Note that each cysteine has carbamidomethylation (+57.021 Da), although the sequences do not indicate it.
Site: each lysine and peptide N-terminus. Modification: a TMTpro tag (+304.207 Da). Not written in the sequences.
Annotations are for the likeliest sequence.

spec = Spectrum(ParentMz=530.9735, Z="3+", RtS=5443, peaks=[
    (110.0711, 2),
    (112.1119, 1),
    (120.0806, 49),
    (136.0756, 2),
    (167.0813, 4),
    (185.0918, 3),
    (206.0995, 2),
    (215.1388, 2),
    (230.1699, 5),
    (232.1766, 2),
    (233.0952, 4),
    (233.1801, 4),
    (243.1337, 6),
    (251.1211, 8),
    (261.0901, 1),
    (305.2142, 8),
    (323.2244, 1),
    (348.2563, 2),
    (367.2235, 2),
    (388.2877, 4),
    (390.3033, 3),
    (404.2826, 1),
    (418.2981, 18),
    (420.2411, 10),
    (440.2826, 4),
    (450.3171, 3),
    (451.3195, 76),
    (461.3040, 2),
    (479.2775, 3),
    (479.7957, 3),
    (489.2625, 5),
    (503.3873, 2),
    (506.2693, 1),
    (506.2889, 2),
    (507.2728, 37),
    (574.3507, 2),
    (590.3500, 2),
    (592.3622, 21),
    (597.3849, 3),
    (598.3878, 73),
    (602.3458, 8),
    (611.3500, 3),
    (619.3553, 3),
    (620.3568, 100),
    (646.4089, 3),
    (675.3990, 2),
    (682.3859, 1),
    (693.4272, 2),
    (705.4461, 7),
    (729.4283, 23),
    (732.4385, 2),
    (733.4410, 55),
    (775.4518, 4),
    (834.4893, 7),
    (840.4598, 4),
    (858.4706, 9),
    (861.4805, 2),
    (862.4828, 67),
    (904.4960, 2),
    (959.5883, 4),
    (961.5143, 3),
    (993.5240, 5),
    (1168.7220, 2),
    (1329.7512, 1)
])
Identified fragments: imm. F (120.0806) | internal-LE-CO (215.1388) | internal-EM-CO (233.0952) | internal-LE (243.1337) | internal-EM (261.0901) | tag ion (305.2142) | b1 (420.2411) | y1 (451.3195) | a2 (479.2775) | b2-H2O (489.2625) | b2 (507.2728) | a3 (592.3622) | y2 (598.3878) | b3-H2O (602.3458) | b3 (620.3568) | a4 (705.4461) | y3 (729.4283) | b4 (733.4410) | a5 (834.4893) | y4-H2O (840.4598) | y4 (858.4706) | b5 (862.4828) | b6 (993.5240)
Peptide: DSLLEMFK (99%)
Mods: only the fixed ones
Precursor error: +0.2 ppm
Intensity explained: 83%
Bond coverage: 7 of 7
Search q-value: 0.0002
Protein: threonine--tRNA ligase (Tars3, A0A8I6AAW1)
Organism: Rattus norvegicus
Observed mass: 1589.899 Da

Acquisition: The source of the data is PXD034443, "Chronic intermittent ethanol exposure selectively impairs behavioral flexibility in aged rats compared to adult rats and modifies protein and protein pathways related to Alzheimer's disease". Material from Rattus norvegicus was analysed. The sample: material: hippocampus; time: aged (70 weeks old at start); tmt mix: ethanol gavage and water gavage rats; fraction: 11. Proteolytic enzyme: trypsin. For these measurements the instrument was Q Exactive HF.